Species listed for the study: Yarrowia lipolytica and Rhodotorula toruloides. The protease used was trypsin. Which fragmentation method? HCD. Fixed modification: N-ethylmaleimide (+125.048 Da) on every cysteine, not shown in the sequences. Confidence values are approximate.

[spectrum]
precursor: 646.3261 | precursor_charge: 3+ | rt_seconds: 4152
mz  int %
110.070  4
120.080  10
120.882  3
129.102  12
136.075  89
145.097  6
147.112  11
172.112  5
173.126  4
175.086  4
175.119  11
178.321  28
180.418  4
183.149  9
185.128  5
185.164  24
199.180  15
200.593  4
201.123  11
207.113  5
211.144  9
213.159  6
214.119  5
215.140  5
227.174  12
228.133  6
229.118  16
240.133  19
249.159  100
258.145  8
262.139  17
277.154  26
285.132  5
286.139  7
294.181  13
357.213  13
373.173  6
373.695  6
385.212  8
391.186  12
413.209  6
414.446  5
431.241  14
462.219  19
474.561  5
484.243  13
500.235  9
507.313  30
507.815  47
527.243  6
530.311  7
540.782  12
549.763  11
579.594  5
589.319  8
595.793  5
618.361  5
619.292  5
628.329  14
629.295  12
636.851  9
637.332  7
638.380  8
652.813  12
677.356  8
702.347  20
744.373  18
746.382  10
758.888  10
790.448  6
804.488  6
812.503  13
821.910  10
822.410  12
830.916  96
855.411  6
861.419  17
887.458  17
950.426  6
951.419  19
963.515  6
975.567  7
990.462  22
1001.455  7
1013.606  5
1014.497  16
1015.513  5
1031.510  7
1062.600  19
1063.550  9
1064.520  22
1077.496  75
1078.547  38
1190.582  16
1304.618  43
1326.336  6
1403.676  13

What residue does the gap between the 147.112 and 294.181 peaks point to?
It works out to 147.069, which fits phenylalanine (F) (residue mass 147.068).

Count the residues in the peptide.
Residues: 17.

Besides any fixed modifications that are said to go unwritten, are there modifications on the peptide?
No, there is none to report.

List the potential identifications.
YLGSIVNLSEDSEVHFK (confidence 0.99)

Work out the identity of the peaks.
110.07 H immonium, 120.08 F immonium, 129.10 y1-18, 136.08 Y immonium, 147.11 y1, 185.16 internal IV-28, 201.12 internal SI, 213.16 internal IV, 214.12 internal VN, 228.13 internal NL, 229.12 internal EV, 240.13 internal LGS-18, 249.16 a2, 258.15 internal LGS, 277.15 b2, 294.18 y2, 357.21 internal GSIV, 373.70 y6^2+, 431.24 y3, 530.31 y4, 595.79 y10^2+, 652.81 y11^2+, 702.35 y12^2+, 746.38 y6, 758.89 y13^2+, 821.91 y15-18^2+, 822.41 b15^2+, 830.92 y15^2+, 861.42 y7, 887.46 y16^2+, 990.46 y8, 1077.50 y9, 1190.58 y10, 1304.62 y11, 1403.68 y12

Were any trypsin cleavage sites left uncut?
No, none.

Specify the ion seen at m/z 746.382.
You are looking at y6 at m/z 746.382, which corresponds to the last 6 residues (SEVHFK), charge 1+.

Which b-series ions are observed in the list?
b2 and b15.